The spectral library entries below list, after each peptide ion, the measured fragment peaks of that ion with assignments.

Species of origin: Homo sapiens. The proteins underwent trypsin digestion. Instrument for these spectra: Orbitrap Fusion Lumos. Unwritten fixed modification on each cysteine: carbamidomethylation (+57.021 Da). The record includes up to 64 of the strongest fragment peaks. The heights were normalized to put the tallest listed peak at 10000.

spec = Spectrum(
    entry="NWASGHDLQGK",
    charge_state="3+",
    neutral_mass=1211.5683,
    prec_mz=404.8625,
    masses=[120.080,129.102,130.065,130.086,131.081,132.080,136.075,142.061,147.112,159.091,169.076,170.060,171.091,175.119,186.123,195.087,199.086,204.134,209.055,215.139,223.154,225.065,239.081,244.165,247.107,256.108,267.123,273.134,284.103,290.147,296.119,310.116,314.180,315.167,325.159,332.193,349.185,361.172,367.630,377.696,386.168,393.513,397.147,421.212,445.277,448.219,456.730,468.184,469.721,486.305,494.163,505.278,510.230,543.277,551.253,557.341,560.303,565.337,617.326,670.428,697.363,711.442,754.380,841.417],
    heights=[2009,7338,10000,2862,1123,1106,1254,1664,3798,6686,2260,3399,1166,2383,1273,1149,7888,6028,2495,1132,1646,1827,2383,2423,1745,2978,2703,7749,1215,1395,1556,2477,1058,1607,1241,1874,6382,1430,2401,3795,1249,2873,1508,8695,2408,1138,7076,1854,3538,1061,1430,1226,1104,1053,1019,2962,6331,1034,2736,1036,2044,1643,2432,2237],
    label=["","y1-H2O","","y1-NH3","","","","","y1","imm W","","","","","y2-H2O","internal GH","","y2","","","","","","","","","","a2","b2-NH3","","","internal GHD","y3-H2O","y3-NH3","","y3","y6 2+","","","y7 2+","","","internal SGHD","y8 2+","y4","y9-NH3 2+","y9 2+","","","","","","","y5-NH3","","","y5","","","","y6","","y7","y8"]
)
Confidence: near certain

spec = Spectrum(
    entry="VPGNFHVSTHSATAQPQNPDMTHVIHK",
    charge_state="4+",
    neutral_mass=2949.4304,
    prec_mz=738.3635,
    masses=[197.127,198.122,226.116,251.147,266.160,284.168,323.133,340.158,397.251,475.230,512.242,524.762,539.271,592.340,596.292,609.278,617.790,633.378,645.298,652.311,654.307,659.313,662.821,668.318,681.291,694.338,694.830,695.331,700.830,703.837,704.335,708.847,709.336,709.578,712.350,713.838,714.091,718.330,734.108,734.421,753.879,758.861,759.357,764.359,767.862,794.374,795.365,865.454,880.421,908.414,931.438,937.948,944.427,980.483,1020.462,1059.524,1077.530,1116.478,1133.514,1191.572,1193.598,1217.530,1416.681,1534.701],
    heights=[1069,890,4239,899,1120,2391,1293,3594,1936,1624,957,931,3759,1074,1286,1951,1367,1263,1658,1952,1395,1653,1195,1956,1449,988,1851,1896,1143,2030,3106,2947,4250,2140,2298,1669,1603,4253,892,1297,1044,1041,1964,904,7674,1757,1437,2063,1066,1402,933,903,895,1547,1259,1295,10000,870,1056,3821,957,1137,2357,1079],
    label=["b2","internal QP-CO","internal QP","internal IH","y2-H2O","y2","","internal PQN","y3","","b15 3+","","y9 2+","","y10 2+","b12-NH3 2+","b12 2+","y5","","b6","","b13-H2O 2+","","b13 2+","internal PDMTHV","","b14-H2O 2+","b14-NH3 2+","","b14 2+","b14 2+ iso1","y12 2+","","","","","","","precursor-NH3 4+","y6","","b15-H2O 2+","b15-NH3 2+","y13-NH3 2+","b15 2+","","","y7","b17 2+","","","y17 2+","","y8","","y9-H2O","y9","","","y10","","b12-NH3","y12","b15"]
)
Confidence: near certain